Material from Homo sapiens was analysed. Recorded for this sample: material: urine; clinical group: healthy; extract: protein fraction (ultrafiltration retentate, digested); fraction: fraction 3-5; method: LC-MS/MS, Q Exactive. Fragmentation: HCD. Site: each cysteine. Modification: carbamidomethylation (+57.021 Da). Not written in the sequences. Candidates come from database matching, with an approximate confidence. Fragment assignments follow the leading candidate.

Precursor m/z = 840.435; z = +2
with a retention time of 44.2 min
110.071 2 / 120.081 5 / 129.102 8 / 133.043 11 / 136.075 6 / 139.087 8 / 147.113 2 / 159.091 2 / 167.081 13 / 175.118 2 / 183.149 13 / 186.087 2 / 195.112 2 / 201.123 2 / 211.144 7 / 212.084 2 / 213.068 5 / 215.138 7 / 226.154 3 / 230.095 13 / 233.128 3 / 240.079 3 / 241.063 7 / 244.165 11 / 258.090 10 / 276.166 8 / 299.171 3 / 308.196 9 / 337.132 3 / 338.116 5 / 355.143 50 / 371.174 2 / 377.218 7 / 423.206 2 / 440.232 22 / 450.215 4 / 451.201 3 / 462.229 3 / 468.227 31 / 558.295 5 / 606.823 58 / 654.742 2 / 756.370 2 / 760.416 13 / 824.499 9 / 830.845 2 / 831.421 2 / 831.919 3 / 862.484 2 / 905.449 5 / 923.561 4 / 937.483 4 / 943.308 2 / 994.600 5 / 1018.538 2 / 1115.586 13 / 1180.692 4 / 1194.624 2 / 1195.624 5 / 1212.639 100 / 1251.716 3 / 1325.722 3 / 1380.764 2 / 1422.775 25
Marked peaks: 175.118 y1 +R | 276.166 y2 +T | 462.229 y4 +GE | 905.449 y8 | 1018.538 y9 +L | 1115.586 y10 +P | 558.295 y10^2 | 1212.639 y11 +P | 606.823 y11^2 | 1325.722 y12 +L | 1422.775 y13 +P | 760.416 y14^2 +P | 258.090 b2 +CP | 355.143 b3 +P | 468.227 b4 +L | 1194.624 y11-18 | 240.079 b2-18 | 337.132 b3-18 | 450.215 b4-18 | 133.043 a1 | 230.095 a2 | 440.232 a4 | 831.421 parent-18^2 | 831.919 parent-17^2 | 183.149 int. PL-28 | 195.112 int. PP | 211.144 int. PL | 308.196 int. PPL
Peptide call: CPPLPPLGCLLGETR
Reliability: firm, 99%
Molecular formula: C73H122N20O21S2
Calculated monoisotopic mass: 1678.8535 Da
Order taken from the database: G8-L11, G12-E13